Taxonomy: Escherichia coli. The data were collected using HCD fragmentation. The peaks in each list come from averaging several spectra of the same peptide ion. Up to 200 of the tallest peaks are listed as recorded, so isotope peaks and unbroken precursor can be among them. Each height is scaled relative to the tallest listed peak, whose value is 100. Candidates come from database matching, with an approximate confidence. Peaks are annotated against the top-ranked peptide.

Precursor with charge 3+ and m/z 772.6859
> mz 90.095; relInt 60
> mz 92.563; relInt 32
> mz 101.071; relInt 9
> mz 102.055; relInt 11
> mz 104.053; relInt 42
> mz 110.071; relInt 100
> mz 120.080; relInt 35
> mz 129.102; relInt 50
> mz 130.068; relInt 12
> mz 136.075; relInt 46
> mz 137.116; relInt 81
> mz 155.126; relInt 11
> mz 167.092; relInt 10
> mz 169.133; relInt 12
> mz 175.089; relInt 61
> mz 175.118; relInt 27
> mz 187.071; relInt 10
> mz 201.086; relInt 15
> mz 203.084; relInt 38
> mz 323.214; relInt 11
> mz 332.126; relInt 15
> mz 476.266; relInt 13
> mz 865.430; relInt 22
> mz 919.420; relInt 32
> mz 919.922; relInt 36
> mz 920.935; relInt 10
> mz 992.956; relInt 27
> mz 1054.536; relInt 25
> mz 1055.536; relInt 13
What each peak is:
immonium E: 102.055
immonium M: 104.053
immonium H: 110.071
immonium F: 120.080
a2: 175.089
y1: 175.118
int. AE: 201.086
b2: 203.084
b3: 332.126
y4: 476.266
y17²⁺: 919.420
y17²⁺+i: 919.922
y18²⁺: 992.956
y10: 1054.536
y10+i: 1055.536
ID: MAEFGSCHRNEPSGSLHGLMR, probability 90%
PTMs: none
Elemental formula: C95H150N32O30S3
Theoretical neutral mass: 2315.0358 Da
Matched intensity: 57%
Backbone bonds with an ion: 6 of 20
Taxon: Escherichia coli
Order taken from the database: M1-A2, G5-E11, P12-H17, G18-M20